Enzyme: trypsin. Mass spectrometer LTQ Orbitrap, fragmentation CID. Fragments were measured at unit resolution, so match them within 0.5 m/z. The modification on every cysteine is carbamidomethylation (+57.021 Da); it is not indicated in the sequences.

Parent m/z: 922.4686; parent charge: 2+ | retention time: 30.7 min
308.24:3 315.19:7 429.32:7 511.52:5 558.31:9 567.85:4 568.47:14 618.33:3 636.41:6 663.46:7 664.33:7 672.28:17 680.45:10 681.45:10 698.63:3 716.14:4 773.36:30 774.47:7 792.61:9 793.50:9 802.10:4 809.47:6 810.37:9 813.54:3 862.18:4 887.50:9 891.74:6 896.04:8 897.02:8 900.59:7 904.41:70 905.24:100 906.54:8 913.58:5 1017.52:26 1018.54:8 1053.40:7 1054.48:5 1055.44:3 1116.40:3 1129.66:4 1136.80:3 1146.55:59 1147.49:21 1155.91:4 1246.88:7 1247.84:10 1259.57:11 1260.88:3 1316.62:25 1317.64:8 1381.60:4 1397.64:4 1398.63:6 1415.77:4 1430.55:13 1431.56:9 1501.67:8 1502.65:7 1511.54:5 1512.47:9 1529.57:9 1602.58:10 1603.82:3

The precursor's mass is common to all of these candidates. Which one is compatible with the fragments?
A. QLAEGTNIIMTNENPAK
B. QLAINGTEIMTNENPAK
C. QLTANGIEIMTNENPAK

(C)
A count of matched b and y ions gives 11 for A, 14 for B and 18 for C.

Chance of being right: 0.99
Ion assignments: y4 (429.32); y5 (558.31); y6 (672.28); y7 (773.36); y8 (904.41); y9 (1017.52); y10 (1146.55); y11 (1259.57); y12 (1316.62); y13 (1430.55); y14 (1501.67); y15 (1602.58); y15(2+) (802.10); b13 (1415.77); b14 (1529.57); b7-H2O (680.45); b7-NH3 (681.45); b8-H2O (809.47); b8-NH3 (810.37); b13-H2O (1397.64); b13-NH3 (1398.63); p-H2O(2+) (913.58); y7+i (774.47); y9+i (1018.54); y10+i (1147.49); y12+i (1317.64); y13+i (1431.56); y14+i (1502.65)